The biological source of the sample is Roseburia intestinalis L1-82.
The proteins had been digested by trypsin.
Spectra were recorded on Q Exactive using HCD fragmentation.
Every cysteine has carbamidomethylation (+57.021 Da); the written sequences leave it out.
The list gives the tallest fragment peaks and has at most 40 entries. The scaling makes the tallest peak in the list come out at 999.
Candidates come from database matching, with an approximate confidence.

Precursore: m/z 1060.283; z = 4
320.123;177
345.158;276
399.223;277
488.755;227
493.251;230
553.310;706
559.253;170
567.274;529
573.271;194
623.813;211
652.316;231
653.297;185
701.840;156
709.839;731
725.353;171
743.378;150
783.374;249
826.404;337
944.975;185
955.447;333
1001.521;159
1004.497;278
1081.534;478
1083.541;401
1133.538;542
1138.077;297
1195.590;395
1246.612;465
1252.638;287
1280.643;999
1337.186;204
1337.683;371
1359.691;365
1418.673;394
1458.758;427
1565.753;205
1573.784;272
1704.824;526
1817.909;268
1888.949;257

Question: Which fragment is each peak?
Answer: 1280.643 y22^2+, 709.839 b14^2+, 553.310 y4, 1133.538 b11, 567.274 b11^2+, 1704.824 y14, 1081.534 y18^2+, 1458.758 y12, 1083.541 y9, 1195.590 y20^2+, 1418.673 b14, 1337.683 y23^2+ M+1, 1359.691 y11, 826.404 y7, 955.447 y8, 1138.077 y19^2+, 1004.497 b10, 399.223 int IGLD, 345.158 int CLA, 1573.784 y13, 1817.909 y15, 1888.949 y16, 783.374 b15^2+, 493.251 b5, 623.813 b12^2+, 1565.753 b15, 1337.186 y23^2+, 944.975 y16^2+, 320.123 int GDF, 725.353 y6, 1001.521 y17^2+

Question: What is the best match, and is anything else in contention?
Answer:
#1 LGANHPM(+15.99)GPLELGDFIGLDICLAIMDVLYKETGDSKYR (confidence 99%)

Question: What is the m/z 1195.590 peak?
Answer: Peak m/z 1195.590 -> y20^2+: the last 20 residues (DICLAIMDVLYKETGDSKYR), charge 2+.

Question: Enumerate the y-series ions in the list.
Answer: y4, y6, y7, y8, y9, y11, y12, y13, y14, y15, y16, y17, y18, y19, y20, y22 and y23.